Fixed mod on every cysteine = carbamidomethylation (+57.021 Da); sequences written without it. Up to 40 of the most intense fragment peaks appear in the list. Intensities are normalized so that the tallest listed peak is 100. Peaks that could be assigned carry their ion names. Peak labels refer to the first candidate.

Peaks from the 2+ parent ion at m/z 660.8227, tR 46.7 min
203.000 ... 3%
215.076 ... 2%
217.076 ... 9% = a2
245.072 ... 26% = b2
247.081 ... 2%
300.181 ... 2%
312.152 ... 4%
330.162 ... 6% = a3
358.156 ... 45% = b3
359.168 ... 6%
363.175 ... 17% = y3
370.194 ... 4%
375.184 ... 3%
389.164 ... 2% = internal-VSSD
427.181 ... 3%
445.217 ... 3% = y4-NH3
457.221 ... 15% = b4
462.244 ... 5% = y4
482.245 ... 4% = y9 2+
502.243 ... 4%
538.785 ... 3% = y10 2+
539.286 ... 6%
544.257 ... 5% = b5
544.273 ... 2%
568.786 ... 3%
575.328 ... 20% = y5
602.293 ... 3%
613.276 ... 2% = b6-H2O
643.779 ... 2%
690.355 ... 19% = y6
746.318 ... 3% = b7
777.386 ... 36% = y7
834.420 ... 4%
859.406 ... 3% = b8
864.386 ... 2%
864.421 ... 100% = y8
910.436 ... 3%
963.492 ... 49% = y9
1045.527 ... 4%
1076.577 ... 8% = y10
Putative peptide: DEIVSSDIVGMR
Confidence: 0.99
Matched intensity: 86%; Bonds covered: 8 of 11; Precursor neutral mass: 1319.631 Da; Stretches of unproven order: D1-E2, G10-R12

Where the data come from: Peptides were generated by digestion with trypsin.